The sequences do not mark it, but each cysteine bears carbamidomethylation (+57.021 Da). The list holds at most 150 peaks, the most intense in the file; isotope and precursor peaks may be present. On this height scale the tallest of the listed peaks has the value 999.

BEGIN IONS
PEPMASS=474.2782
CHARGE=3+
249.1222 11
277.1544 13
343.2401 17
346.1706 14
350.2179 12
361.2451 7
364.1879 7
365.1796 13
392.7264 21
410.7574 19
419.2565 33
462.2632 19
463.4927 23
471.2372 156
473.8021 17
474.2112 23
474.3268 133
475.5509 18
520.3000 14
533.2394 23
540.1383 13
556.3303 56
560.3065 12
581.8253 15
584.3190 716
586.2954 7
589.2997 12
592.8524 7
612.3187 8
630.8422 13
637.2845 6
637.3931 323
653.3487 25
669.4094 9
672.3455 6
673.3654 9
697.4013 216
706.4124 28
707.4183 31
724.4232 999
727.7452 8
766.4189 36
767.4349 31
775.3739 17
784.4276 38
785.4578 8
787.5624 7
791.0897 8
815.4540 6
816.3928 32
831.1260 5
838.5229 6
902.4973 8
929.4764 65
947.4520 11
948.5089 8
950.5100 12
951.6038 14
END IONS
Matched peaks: 361.2451: y2 +K[+86.0368]K, 637.3931: y4 +YL, 724.4232: y5 +S, 419.2565: y6^2 +I, 592.8524: y9^2 +AYI, 471.2372: b4, 584.3190: b5 +I, 697.4013: b6 +I, 784.4276: b7 +S, 392.7264: b7^2, 706.4124: y5-18, 766.4189: b7-18, 929.4764: b8-18, 669.4094: a6, 277.1544: internal YI, 364.1879: internal ISY
Match: VHAYIISYLK[+86.0368]K (confidence 0.30) / VHAYIISYLKK[+86.0368] (confidence 0.10)
The doubt is over which residue is modified.
Measured neutral mass: 1419.813 Da

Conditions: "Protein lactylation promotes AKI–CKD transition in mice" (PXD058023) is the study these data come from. Sample organism: Mus musculus. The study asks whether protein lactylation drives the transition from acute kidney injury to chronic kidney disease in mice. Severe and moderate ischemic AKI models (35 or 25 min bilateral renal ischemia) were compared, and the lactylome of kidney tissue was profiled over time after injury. Sample conditions: material: kidney. Digestion enzyme: trypsin. The measurements were made on timsTOF Pro. Peaks come from MaxQuant's processed lists, in which most multiply charged fragments are given as 1+.